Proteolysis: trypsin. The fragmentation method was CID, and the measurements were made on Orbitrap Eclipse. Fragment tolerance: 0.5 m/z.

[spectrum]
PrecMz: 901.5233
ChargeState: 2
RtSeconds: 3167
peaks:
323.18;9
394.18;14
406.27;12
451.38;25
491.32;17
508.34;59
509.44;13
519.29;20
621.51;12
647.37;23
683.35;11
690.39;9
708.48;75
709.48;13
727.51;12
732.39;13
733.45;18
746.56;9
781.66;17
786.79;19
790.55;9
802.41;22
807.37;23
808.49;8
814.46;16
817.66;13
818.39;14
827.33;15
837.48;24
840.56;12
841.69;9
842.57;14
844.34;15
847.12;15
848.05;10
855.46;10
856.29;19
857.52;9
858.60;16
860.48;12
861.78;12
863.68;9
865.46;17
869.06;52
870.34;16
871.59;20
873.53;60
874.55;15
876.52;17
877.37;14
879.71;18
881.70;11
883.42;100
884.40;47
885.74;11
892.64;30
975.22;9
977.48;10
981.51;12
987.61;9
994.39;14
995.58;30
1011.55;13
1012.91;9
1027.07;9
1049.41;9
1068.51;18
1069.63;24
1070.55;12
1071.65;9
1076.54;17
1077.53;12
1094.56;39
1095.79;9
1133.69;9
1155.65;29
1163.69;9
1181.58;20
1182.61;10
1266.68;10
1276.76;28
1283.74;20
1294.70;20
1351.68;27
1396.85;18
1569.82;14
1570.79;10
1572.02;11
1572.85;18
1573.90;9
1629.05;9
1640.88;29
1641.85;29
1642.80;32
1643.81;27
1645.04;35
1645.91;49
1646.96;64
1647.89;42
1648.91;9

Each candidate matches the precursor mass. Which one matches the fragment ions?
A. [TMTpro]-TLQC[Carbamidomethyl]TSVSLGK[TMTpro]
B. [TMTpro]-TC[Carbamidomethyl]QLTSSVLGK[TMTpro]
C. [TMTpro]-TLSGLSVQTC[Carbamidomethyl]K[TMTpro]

[TMTpro]-TLQC[Carbamidomethyl]TSVSLGK[TMTpro], choice A. Matched b and y fragment ions: 16 for A, 10 for B and 8 for C.

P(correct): 99%
Peaks accounted for: 708.48 [y4]; 508.34 [y2]; 1094.56 [b7]; 892.64 [parent-H2O^2+]; 995.58 [y7]; 1155.65 [y8]; 1276.76 [b9-H2O]; 1351.68 [b10]; 451.38 [y1]; 647.37 [b3]; 807.37 [b4]; 1283.74 [y9]; 1181.58 [b8]; 1294.70 [b9]; 519.29 [b2]; 1396.85 [y10]; 491.32 [a2 or y2-NH3]; 876.52 [y6-H2O]; 1076.54 [b7-H2O]; 509.44 [y2 isotope]; 709.48 [y4 isotope]; 621.51 [y3]; 406.27 [b1]; 1182.61 [b8 isotope]; 1266.68 [y9-NH3 or a9]; 977.48 [b6-H2O]; 808.49 [b4 isotope]